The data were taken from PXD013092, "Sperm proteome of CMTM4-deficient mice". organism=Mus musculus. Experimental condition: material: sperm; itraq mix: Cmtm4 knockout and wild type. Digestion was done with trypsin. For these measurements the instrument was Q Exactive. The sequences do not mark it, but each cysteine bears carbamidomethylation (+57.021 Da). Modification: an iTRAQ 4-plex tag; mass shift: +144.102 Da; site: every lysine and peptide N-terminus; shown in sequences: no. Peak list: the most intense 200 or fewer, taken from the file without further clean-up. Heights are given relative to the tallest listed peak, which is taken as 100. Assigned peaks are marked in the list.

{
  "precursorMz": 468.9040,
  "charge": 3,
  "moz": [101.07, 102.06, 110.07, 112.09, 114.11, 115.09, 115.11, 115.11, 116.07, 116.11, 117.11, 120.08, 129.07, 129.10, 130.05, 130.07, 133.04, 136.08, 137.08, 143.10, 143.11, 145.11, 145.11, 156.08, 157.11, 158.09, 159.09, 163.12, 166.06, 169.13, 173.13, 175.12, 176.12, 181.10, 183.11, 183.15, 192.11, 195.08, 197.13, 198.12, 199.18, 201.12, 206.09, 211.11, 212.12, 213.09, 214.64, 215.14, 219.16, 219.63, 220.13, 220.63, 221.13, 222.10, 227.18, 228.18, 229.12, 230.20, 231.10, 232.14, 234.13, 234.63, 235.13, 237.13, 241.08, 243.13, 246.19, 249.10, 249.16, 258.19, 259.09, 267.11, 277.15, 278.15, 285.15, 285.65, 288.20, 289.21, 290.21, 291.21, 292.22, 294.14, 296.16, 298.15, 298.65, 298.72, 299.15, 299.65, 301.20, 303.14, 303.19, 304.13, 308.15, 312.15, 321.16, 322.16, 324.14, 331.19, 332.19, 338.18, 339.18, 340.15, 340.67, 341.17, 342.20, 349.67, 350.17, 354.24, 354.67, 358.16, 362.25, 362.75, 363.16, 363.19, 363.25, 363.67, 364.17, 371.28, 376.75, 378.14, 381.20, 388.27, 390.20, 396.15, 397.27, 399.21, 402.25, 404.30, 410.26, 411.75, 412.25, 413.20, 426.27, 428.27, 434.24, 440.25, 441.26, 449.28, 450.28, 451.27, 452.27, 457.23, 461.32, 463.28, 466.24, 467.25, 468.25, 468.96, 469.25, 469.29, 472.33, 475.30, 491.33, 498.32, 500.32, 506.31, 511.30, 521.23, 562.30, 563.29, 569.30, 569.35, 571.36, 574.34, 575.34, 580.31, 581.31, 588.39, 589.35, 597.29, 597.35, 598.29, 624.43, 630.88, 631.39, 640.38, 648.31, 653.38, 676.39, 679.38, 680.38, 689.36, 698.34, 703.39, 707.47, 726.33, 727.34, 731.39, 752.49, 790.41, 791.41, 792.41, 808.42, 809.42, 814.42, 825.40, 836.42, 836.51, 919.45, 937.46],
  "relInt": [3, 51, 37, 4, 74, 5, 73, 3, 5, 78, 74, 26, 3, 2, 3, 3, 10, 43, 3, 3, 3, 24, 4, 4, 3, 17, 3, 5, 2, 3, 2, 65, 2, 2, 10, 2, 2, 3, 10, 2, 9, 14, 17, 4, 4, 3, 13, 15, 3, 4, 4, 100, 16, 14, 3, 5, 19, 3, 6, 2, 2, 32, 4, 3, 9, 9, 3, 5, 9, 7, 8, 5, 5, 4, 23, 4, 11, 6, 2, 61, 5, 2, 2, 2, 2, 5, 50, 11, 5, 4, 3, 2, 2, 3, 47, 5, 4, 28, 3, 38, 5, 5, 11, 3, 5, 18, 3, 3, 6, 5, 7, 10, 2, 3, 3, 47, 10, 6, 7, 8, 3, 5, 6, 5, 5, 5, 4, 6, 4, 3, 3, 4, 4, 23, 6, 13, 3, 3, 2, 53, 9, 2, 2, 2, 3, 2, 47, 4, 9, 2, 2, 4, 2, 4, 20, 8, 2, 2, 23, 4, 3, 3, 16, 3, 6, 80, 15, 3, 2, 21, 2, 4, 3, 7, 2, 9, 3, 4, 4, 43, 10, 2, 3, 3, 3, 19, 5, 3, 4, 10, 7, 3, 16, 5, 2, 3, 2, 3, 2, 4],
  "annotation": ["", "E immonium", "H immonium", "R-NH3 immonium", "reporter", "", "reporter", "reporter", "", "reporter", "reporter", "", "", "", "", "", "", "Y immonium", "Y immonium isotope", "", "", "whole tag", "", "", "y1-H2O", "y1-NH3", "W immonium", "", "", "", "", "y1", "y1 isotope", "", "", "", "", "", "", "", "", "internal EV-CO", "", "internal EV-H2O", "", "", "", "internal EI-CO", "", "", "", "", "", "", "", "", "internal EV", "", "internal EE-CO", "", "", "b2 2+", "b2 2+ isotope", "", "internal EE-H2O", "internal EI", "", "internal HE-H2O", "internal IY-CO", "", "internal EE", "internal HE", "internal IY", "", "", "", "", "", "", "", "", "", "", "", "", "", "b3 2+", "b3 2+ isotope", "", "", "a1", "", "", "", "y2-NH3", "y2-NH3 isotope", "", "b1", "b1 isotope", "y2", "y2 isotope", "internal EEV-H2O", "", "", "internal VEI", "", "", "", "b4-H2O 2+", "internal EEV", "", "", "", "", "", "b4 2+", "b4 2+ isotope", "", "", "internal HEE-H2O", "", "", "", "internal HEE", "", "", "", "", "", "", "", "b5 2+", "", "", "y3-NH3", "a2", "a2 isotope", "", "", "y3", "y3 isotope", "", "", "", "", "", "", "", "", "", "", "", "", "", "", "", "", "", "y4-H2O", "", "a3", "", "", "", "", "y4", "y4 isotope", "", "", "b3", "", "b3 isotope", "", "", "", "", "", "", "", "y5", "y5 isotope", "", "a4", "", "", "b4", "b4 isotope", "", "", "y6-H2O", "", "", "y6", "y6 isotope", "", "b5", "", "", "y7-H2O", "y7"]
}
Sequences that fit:
1. WHEEVEIYR (99%)
Modifications: only the fixed ones; Intensity explained: 61%; Bonds covered: 8 of 8; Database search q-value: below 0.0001; Residues the ladder does not order: none